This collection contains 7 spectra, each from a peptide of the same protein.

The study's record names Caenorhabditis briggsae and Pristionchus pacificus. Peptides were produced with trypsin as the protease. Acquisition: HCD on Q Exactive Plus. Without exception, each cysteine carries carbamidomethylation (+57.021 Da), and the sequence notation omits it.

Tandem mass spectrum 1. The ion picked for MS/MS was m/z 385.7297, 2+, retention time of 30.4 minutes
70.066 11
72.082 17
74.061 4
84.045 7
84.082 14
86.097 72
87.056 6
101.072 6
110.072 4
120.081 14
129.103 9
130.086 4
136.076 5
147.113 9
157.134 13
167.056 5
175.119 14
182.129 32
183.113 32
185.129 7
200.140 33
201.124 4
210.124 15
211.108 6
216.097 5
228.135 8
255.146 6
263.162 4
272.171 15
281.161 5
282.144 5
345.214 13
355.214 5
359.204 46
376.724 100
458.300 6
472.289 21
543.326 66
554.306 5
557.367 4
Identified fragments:
mz,ion
70.066,immonium P
72.082,immonium V
84.045,immonium Q-NH3
86.097,immonium L/I
101.072,a(1)
157.134,int(AL-CO)
175.119,y(1)
183.113,int(LS-H2O)
185.129,int(AL)
200.140,a(2)
201.124,int(LS)
210.124,b(2)-H2O
211.108,b(2)-NH3
228.135,b(2)
255.146,y(2)-NH3
263.162,y(5)-H2O++
272.171,y(2)
281.161,b(3)-H2O
282.144,b(3)-NH3
359.204,y(3)
376.724,prec-H2O++
472.289,y(4)
543.326,y(5)
Hits: {"QVALSPR": "very high"}

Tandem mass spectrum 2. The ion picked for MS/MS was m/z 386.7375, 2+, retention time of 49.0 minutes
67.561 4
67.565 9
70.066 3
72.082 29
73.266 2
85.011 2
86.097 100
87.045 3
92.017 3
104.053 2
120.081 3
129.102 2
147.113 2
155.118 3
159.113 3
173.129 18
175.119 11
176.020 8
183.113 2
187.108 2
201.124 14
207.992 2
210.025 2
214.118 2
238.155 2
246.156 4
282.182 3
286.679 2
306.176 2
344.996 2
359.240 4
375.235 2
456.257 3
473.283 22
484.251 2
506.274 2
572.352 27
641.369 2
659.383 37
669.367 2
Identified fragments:
mz,ion
72.082,immonium V
86.097,immonium L/I
159.113,int(SV-CO)
173.129,a(2)
175.119,y(1)
183.113,b(2)-H2O
187.108,int(SV)
201.124,b(2)
214.118,int(VN)
246.156,y(2)
282.182,b(3)-H2O
286.679,y(5)++
359.240,y(3)
456.257,y(4)-NH3
473.283,y(4)
572.352,y(5)
641.369,y(6)-H2O
659.383,y(6)
Hits: {"LSVNLAR": "very high"}

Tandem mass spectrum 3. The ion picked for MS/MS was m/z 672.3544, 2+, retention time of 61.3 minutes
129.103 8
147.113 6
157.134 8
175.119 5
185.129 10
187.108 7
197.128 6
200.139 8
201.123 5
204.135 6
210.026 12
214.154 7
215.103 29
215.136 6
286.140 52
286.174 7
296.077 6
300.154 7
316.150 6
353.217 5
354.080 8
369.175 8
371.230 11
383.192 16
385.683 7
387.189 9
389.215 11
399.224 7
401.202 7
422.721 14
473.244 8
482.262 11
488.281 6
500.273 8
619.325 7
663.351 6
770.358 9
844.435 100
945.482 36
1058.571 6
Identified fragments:
mz,ion
129.103,y(1)-H2O
147.113,y(1)
157.134,int(AL-CO)
185.129,int(AL)
187.108,a(2)
204.135,y(2)
215.103,b(2)
286.140,b(3)
286.174,int(ALT)
300.154,int(DAL)
371.230,a(4)
389.215,y(4)
399.224,b(4)
401.202,int(DALT)
422.721,y(8)++
473.244,y(9)++
482.262,b(5)-H2O
488.281,y(5)
500.273,b(5)
619.325,y(6)
663.351,prec-H2O++
844.435,y(8)
945.482,y(9)
1058.571,y(10)
Hits: {"VDALTPQMVNAGK": "very high"}

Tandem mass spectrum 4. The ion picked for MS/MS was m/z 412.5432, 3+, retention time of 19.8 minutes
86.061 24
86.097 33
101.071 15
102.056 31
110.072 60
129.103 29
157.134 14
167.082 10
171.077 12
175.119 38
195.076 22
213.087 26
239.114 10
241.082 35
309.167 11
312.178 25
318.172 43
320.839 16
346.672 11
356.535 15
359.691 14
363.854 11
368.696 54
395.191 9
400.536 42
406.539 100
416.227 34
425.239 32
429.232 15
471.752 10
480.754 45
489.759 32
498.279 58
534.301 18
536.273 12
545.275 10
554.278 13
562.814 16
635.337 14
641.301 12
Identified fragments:
mz,ion
86.097,immonium L/I
101.071,a(1)
102.056,immonium E
110.072,immonium H
175.119,y(1)
239.114,int(TH)
241.082,b(2)-NH3
309.167,y(5)-H2O++
312.178,y(2)
318.172,y(5)++
359.691,y(6)-H2O++
368.696,y(6)++
406.539,prec-H2O+++
425.239,y(7)++
480.754,y(8)-H2O++
489.759,y(8)++
498.279,y(4)
545.275,y(9)-H2O++
554.278,y(9)++
635.337,y(5)
Hits: {"QEELTHSVHR": "very high"}

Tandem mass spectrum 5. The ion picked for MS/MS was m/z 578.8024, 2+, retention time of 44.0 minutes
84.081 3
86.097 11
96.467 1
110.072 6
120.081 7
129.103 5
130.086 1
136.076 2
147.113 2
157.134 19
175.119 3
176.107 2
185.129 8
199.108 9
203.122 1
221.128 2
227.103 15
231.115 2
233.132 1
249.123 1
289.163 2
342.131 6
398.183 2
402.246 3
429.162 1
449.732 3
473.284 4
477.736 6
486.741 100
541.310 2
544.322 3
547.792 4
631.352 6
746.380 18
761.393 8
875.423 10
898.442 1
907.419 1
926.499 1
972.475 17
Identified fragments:
mz,ion
86.097,immonium L/I
157.134,a(2)
175.119,y(1)
185.129,b(2)
199.108,int(PE-CO)
227.103,int(PE)
289.163,y(2)
342.131,int(PED)
402.246,y(3)
429.162,int(PEDS)
473.284,y(4)
477.736,y(9)-H2O++
486.741,y(9)++
544.322,y(5)
631.352,y(6)
746.380,y(7)
875.423,y(8)
972.475,y(9)
Hits: {"ALPEDSAAINR": "very high"}

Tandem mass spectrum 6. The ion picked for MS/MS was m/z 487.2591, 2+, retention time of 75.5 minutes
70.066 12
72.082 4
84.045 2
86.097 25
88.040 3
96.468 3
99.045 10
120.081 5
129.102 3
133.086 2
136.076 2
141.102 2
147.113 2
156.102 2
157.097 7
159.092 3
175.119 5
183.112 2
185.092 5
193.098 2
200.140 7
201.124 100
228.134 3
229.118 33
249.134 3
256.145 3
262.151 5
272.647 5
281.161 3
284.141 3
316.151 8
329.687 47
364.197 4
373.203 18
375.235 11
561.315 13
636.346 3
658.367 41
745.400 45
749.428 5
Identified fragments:
mz,ion
70.066,immonium P
86.097,immonium L/I
88.040,a(1)
157.097,int(SP-CO)
159.092,immonium W
175.119,y(1)
185.092,int(SP)
201.124,a(2)
229.118,b(2)
256.145,int(PW-CO)
262.151,y(2)
272.647,y(4)-NH3++
281.161,y(4)++
284.141,int(PW)
316.151,b(3)
329.687,y(5)++
364.197,y(6)-H2O++
373.203,y(6)++
375.235,y(3)
561.315,y(4)
658.367,y(5)
745.400,y(6)
Hits: {"DISPWLSR": "very high"}

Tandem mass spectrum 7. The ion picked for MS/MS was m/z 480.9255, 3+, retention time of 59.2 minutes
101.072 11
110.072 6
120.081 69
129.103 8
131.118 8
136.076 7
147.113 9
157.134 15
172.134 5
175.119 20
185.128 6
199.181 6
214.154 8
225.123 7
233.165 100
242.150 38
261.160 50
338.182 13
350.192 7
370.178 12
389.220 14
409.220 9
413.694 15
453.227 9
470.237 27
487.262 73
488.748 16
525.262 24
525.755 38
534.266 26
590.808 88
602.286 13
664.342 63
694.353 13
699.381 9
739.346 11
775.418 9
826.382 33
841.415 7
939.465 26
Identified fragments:
mz,ion
101.072,immonium Q
110.072,immonium H
120.081,immonium F
175.119,y(1)
214.154,int(IQ-CO)
233.165,a(2)
242.150,int(IQ)
261.160,b(2)
338.182,int(ISH)
370.178,y(6)++
389.220,int(FIQ)
413.694,y(7)++
470.237,y(8)++
487.262,y(4)
525.262,y(9)-H2O++
525.755,y(9)-NH3++
534.266,y(9)++
590.808,y(10)++
602.286,y(5)
664.342,y(11)++
739.346,y(6)
826.382,y(7)
939.465,y(8)
Hits: {"IFIQISHDPSQR": "very high"}

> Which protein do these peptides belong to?
Vinculin (WBGene00276993, A0A2A6BYP4, Pristionchus pacificus).

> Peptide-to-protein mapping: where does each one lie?
DISPWLSR (224-231), QEELTHSVHR (240-249), IFIQISHDPSQR (272-283), ALPEDSAAINR (375-385), VDALTPQMVNAGK (627-639), QVALSPR (742-748), LSVNLAR (951-957).

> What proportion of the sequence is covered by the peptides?
The coverage comes to 68 of 1063 residues, or 6%.